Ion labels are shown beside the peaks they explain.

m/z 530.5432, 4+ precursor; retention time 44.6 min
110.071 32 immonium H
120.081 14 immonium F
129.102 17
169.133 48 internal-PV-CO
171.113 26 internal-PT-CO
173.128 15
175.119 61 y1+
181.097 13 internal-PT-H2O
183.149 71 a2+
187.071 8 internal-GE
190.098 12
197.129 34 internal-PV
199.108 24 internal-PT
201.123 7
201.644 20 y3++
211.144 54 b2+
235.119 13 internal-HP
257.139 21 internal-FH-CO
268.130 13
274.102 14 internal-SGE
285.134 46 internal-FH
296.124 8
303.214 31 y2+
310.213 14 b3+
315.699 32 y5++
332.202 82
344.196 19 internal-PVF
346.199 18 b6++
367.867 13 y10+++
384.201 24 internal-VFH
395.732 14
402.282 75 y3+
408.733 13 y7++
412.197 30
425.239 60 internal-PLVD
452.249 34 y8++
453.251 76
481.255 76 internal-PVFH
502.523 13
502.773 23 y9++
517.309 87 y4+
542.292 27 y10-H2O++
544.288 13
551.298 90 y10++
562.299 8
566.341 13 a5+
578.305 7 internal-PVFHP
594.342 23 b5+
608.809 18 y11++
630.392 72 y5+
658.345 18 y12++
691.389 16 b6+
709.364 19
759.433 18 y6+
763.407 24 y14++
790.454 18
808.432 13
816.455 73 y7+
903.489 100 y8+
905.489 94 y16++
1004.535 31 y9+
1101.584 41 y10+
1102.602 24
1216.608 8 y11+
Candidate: IPVFHPLVDPTSGELDVKR
Match confidence: 0.99
PTMs: none | Molecular formula: C97H155N25O28 | Taxon: Homo sapiens

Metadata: Source species: Homo sapiens. Note that fragmentation was by HCD.